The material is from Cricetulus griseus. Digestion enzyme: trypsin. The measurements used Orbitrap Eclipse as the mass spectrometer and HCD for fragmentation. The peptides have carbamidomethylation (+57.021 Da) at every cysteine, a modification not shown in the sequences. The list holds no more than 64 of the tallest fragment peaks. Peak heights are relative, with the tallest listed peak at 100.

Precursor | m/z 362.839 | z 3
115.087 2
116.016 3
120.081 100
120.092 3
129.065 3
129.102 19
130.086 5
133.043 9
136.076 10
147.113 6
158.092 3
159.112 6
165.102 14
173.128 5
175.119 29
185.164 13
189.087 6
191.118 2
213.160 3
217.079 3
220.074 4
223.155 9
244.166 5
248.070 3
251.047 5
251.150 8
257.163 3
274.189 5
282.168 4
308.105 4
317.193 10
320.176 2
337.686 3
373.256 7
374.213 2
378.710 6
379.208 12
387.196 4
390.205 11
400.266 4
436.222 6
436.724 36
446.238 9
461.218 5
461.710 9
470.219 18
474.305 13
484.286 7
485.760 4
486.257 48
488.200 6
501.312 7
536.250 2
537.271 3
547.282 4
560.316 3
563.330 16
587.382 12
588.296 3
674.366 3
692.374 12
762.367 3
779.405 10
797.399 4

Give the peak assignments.
147.11 y1 +K, 244.17 y2 +P, 400.27 y3 +R, 563.33 y4 +Y, 282.17 y4^2+, 692.37 y5 +E, 779.41 y6 +S, 390.21 y6^2+, 470.22 y7^2+ +C, 308.11 b2 +FC, 129.10 y1-H2O, 130.09 y1-NH3, 674.37 y5-H2O, 337.69 y5-H2O^2+, 461.22 y7-H2O^2+, 461.71 y7-NH3^2+, 120.08 F immonium, 133.04 C(cam) immonium, 136.08 Y immonium

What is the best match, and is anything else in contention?
FCSEYRPK
Confidence: 99%
Runners-up: nothing close

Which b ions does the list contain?
b2.